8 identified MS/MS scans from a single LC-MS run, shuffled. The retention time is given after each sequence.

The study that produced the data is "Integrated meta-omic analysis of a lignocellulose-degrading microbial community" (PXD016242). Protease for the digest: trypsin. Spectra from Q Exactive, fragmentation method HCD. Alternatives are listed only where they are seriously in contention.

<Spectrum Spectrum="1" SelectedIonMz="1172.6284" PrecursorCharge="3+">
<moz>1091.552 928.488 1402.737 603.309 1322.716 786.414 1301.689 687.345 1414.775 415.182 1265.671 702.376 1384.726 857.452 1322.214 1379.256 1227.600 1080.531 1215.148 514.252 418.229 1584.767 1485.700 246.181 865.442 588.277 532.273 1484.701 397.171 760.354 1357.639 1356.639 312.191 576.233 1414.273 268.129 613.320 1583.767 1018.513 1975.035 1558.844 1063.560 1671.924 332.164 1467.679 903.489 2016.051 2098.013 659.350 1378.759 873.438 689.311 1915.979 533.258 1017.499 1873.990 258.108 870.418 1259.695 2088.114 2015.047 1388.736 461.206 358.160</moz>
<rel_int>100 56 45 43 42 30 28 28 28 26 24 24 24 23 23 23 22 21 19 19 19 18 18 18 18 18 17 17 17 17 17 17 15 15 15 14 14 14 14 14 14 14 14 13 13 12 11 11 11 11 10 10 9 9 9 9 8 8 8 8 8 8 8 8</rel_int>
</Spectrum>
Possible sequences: {"AM(+15.99)LEDIAILTGGQVITSDLGLELKDTTVEQLGR": 0.99}
Assignments: 903.489 [y8], 1018.513 [y9], 1259.695 [y11], 1388.736 [y12], 1558.844 [y14], 1671.924 [y15], 1873.990 [y17], 1975.035 [y18], 2088.114 [y19], 1215.148 [y23 2+], 1265.671 [y24 2+], 1322.214 [y25 2+], 1378.759 [y26 2+], 1414.273 [y27 2+], 332.164 [b3], 461.206 [b4], 576.233 [b5], 689.311 [b6], 760.354 [b7], 873.438 [b8], 2015.047 [b20], 928.488 [y17-H2O 2+], 358.160 [LED internal], 1322.716 [y25 2+ iso1], 1379.256 [y26 2+ iso1], 1414.775 [y27 2+ iso1], 2016.051 [b20 iso1]
Retention time: 67.6 min

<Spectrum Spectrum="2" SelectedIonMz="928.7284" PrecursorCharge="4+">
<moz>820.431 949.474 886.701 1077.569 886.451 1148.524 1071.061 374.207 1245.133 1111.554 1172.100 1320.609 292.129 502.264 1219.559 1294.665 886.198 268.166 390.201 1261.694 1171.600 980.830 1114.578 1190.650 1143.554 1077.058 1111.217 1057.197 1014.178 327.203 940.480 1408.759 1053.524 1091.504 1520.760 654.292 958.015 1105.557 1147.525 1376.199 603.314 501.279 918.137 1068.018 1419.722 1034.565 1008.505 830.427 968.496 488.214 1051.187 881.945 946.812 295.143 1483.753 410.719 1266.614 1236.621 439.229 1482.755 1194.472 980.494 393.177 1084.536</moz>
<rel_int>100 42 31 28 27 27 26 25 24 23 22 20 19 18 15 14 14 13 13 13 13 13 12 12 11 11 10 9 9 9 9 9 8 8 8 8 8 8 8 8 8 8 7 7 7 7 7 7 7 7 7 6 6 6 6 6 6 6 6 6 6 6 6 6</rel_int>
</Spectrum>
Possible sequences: {"AVPIYQTTSYVFNSPEHAANLFALKEPGNIYTR": 0.99}
Assignments: 439.229 [y3], 820.431 [y7], 410.719 [y7 2+], 949.474 [y8], 1077.569 [y9], 1190.650 [y10], 1261.694 [y11], 1408.759 [y12], 958.015 [y17 2+], 1071.061 [y19 2+], 1114.578 [y20 2+], 1171.600 [y21 2+], 1245.133 [y22 2+], 830.427 [y22 3+], 1294.665 [y23 2+], 1376.199 [y24 2+], 1419.722 [y25 2+], 946.812 [y25 3+], 980.494 [y26 3+], 1520.760 [y27 2+], 1014.178 [y27 3+], 1111.217 [y29 3+], 886.198 [y31 4+], 268.166 [b3], 1236.621 [y22-NH3 2+], 1143.554 [b21-H2O 2+], 292.129 [YQ internal], 374.207 [PIY internal], 393.177 [YQT internal], 502.264 [PIYQ internal], 603.314 [PIYQT internal], 886.451 [y31 4+ iso1], 886.701 [y31 4+ iso2], 980.830 [y26 3+ iso1], 1111.554 [y29 3+ iso1], 1172.100 [y21 2+ iso1]
Retention time: 51.1 min

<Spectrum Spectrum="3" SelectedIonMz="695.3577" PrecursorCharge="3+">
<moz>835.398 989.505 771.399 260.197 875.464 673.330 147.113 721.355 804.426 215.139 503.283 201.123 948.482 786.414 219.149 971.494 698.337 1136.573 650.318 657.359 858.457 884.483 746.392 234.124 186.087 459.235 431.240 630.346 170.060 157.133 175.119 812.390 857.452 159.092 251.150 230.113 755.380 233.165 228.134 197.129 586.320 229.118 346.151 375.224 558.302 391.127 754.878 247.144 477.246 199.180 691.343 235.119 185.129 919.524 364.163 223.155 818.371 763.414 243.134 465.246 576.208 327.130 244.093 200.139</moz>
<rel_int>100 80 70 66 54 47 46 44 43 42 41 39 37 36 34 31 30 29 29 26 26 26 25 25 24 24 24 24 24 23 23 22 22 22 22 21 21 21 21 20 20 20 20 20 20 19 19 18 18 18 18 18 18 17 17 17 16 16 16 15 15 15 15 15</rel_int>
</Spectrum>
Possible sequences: {"EPHIVDLANFLNAM(+15.99)GADIK": 0.99}
Assignments: 147.113 [y1], 260.197 [y2], 375.224 [y3], 503.283 [y5], 650.318 [y6], 721.355 [y7], 835.398 [y8], 948.482 [y9], 754.878 [y14 2+], 364.163 [b3], 477.246 [b4], 691.343 [b6], 804.426 [b7], 875.464 [b8], 989.505 [b9], 1136.573 [b10], 586.320 [y6-CH4SO], 657.359 [y7-CH4SO], 771.399 [y8-CH4SO], 818.371 [y8-NH3], 884.483 [y9-CH4SO], 346.151 [b3-H2O], 459.235 [b4-H2O], 558.302 [b5-H2O], 673.330 [b6-H2O], 786.414 [b7-H2O], 857.452 [b8-H2O], 971.494 [b9-H2O], 157.133 [LA-CO internal], 185.129 [LA internal], 186.087 [AN internal], 200.139 [LN-CO internal], 201.123 [DL-CO internal], 223.155 [HI-CO internal], 228.134 [LN internal], 229.118 [DL internal], 235.119 [PH internal], 244.093 [GAD internal], 251.150 [HI internal], 391.127 [M(+15.99)GAD internal], 465.246 [HIVD internal], 755.380 [y14 2+ iso1]
Retention time: 52.8 min

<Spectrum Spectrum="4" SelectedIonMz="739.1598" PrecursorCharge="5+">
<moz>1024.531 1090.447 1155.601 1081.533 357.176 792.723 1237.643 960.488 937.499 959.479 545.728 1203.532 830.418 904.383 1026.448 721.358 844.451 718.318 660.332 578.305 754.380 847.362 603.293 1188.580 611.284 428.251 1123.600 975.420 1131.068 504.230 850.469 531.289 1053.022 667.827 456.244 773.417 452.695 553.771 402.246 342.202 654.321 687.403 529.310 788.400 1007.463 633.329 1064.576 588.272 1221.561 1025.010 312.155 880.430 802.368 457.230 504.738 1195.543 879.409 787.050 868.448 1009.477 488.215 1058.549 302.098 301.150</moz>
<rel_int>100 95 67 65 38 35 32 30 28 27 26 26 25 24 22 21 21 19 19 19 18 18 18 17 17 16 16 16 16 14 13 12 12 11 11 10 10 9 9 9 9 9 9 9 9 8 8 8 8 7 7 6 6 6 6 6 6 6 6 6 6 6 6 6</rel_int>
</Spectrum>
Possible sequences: {"AREM(+15.99)VDEGADIIDVGGESTRPGHQPVDALEEINR": 0.99}
Assignments: 402.246 [y3], 531.289 [y4], 660.332 [y5], 773.417 [y6], 844.451 [y7], 959.479 [y8], 1058.549 [y9], 1155.601 [y10], 578.305 [y10 2+], 1053.022 [y19 2+], 1081.533 [y20 2+], 721.358 [y20 3+], 1131.068 [y21 2+], 754.380 [y21 3+], 1188.580 [y22 2+], 792.723 [y22 3+], 830.418 [y23 3+], 603.293 [b5], 718.318 [b6], 847.362 [b7], 904.383 [b8], 452.695 [b8 2+], 975.420 [b9], 488.215 [b9 2+], 1090.447 [b10], 545.728 [b10 2+], 1203.532 [b11], 633.329 [y11-H2O 2+], 654.321 [b6-CH4SO], 1026.448 [b10-CH4SO], 302.098 [DEG internal], 312.155 [PVD internal], 342.202 [DII internal], 357.176 [EIN internal], 457.230 [DIID internal], 960.488 [y8 iso1]
Probable co-eluting peptide: VALGEEFGM(+15.99)PIGSR [z=2] - 529.310 [y5], 880.430 [y8], 1009.477 [y9], 1195.543 [y11]
Retention time: 35.5 min

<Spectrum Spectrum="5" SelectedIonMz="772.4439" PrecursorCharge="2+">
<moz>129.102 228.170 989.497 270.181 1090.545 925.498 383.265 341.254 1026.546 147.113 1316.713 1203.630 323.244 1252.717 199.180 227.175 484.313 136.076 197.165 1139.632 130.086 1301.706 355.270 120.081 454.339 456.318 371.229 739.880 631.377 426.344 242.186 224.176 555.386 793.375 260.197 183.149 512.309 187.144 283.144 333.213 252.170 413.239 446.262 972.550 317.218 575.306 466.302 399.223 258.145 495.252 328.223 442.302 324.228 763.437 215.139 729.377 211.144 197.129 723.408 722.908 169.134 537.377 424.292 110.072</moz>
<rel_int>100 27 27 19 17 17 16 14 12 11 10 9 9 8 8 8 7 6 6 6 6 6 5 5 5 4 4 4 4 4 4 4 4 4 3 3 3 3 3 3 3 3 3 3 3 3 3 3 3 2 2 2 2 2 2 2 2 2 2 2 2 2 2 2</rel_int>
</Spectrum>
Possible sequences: {"VKLITPVAM(+15.99)EEGLK": 0.99}
Assignments: 147.113 [y1], 260.197 [y2], 317.218 [y3], 446.262 [y4], 575.306 [y5], 793.375 [y7], 989.497 [y9], 495.252 [y9 2+], 1090.545 [y10], 1203.630 [y11], 1316.713 [y12], 722.908 [y13 2+], 228.170 [b2], 341.254 [b3], 454.339 [b4], 555.386 [b5], 129.102 [y1-H2O], 130.086 [y1-NH3], 242.186 [y2-H2O], 729.377 [y7-CH4SO], 925.498 [y9-CH4SO], 1026.546 [y10-CH4SO], 1139.632 [y11-CH4SO], 1252.717 [y12-CH4SO], 211.144 [b2-NH3], 323.244 [b3-H2O], 324.228 [b3-NH3], 537.377 [b5-H2O], 426.344 [a4], 763.437 [p-H2O 2+], 328.223 [LIT internal], 355.270 [KLI internal], 456.318 [KLIT internal], 723.408 [y13 2+ iso1]
Retention time: 27.8 min

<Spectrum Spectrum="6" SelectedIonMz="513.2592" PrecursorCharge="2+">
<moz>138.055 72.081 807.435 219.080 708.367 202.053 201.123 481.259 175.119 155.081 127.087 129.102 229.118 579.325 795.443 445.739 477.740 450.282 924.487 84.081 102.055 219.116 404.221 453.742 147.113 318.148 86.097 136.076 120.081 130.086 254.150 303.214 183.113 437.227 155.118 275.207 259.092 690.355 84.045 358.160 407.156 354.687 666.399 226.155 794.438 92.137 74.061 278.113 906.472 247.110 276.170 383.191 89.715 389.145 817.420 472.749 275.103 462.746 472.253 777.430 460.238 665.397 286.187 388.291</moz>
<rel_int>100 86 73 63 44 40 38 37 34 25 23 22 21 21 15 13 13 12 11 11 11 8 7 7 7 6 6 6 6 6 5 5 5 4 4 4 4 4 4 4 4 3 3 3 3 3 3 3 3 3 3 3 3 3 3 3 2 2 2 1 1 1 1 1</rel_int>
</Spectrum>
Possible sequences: {"AM(+15.99)VEEFKR": 0.99}
Assignments: 175.119 [y1], 303.214 [y2], 450.282 [y3], 579.325 [y4], 708.367 [y5], 354.687 [y5 2+], 807.435 [y6], 404.221 [y6 2+], 477.740 [y7 2+], 219.080 [b2], 318.148 [b3], 286.187 [y2-NH3], 690.355 [y5-H2O], 445.739 [y7-CH4SO 2+], 155.081 [b2-CH4SO], 254.150 [b3-CH4SO], 383.191 [b4-CH4SO], 481.259 [p-CH4SO 2+], 201.123 [VE-CO internal], 219.116 [M(+15.99)V-CO internal], 229.118 [VE internal], 247.110 [M(+15.99)V internal], 259.092 [EE internal], 276.170 [FK internal], 358.160 [VEE internal], 72.081 [Imm-V], 84.045 [Imm-E-H2O], 84.081 [Imm-K-NH3], 102.055 [Imm-E], 120.081 [Imm-F]
Retention time: 13.3 min

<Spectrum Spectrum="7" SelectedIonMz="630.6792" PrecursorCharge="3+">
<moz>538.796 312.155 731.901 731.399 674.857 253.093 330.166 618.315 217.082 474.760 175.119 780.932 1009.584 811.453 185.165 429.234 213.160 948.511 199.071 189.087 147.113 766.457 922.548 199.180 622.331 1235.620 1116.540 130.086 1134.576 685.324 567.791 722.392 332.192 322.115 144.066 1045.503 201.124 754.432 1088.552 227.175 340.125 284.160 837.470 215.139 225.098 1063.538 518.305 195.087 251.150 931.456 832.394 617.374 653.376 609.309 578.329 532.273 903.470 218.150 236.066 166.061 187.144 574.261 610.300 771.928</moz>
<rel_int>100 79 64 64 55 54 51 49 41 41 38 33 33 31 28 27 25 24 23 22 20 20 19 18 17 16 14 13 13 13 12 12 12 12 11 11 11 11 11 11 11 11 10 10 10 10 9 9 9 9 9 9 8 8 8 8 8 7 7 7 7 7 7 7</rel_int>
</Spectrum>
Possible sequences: {"DTLVIITADHGHVNTKR": 0.99}
Assignments: 175.119 [y1], 518.305 [y4], 617.374 [y5], 754.432 [y6], 811.453 [y7], 948.511 [y8], 474.760 [y8 2+], 1063.538 [y9], 532.273 [y9 2+], 1134.576 [y10], 567.791 [y10 2+], 1235.620 [y11], 618.315 [y11 2+], 674.857 [y12 2+], 731.399 [y13 2+], 780.932 [y14 2+], 837.470 [y15 2+], 217.082 [b2], 330.166 [b3], 429.234 [b4], 609.309 [y11-H2O 2+], 722.392 [y13-H2O 2+], 771.928 [y14-H2O 2+], 199.071 [b2-H2O], 312.155 [b3-H2O], 189.087 [a2], 185.165 [LV-CO internal], 187.144 [TL-CO internal], 195.087 [HG internal], 199.180 [II-CO internal], 213.160 [LV internal], 215.139 [TL internal], 225.098 [DH-CO internal], 227.175 [II internal], 253.093 [DH internal], 731.901 [y13 2+ iso1]
Retention time: 20.0 min

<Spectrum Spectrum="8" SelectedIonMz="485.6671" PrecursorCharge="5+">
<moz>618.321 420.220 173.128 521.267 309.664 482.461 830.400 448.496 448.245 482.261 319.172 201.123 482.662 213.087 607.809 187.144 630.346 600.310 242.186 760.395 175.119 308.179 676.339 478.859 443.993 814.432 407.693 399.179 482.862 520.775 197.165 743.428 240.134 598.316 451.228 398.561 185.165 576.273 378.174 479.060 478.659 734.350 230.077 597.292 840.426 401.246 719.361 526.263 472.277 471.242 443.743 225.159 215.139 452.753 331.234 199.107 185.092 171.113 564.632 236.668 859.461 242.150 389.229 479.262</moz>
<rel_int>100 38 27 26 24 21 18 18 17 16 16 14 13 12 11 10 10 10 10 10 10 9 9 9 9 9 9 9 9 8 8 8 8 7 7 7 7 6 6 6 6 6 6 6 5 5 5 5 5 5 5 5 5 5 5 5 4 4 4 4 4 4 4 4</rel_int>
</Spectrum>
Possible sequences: {"KLKFDTLQVHAGQKPDPTTGSR": 0.99}
Assignments: 175.119 [y1], 319.172 [y3], 420.220 [y4], 521.267 [y5], 618.321 [y6], 309.664 [y6 2+], 830.400 [y8], 607.809 [y12 2+], 676.339 [y13 2+], 451.228 [y13 3+], 564.632 [y16 3+], 598.316 [y17 3+], 242.186 [b2], 600.310 [y6-H2O], 471.242 [y9-NH3 2+], 225.159 [b2-NH3], 308.179 [b5-NH3 2+], 482.261 [p-NH3 5+], 171.113 [PT-CO internal], 185.092 [PD-CO internal], 187.144 [TL-CO internal], 199.107 [PT internal], 213.087 [PD internal], 215.139 [TL internal], 242.150 [LQ internal], 482.461 [p-NH3 5+ iso1], 482.662 [p-NH3 5+ iso2], 482.862 [p-NH3 5+ iso3]
Retention time: 18.8 min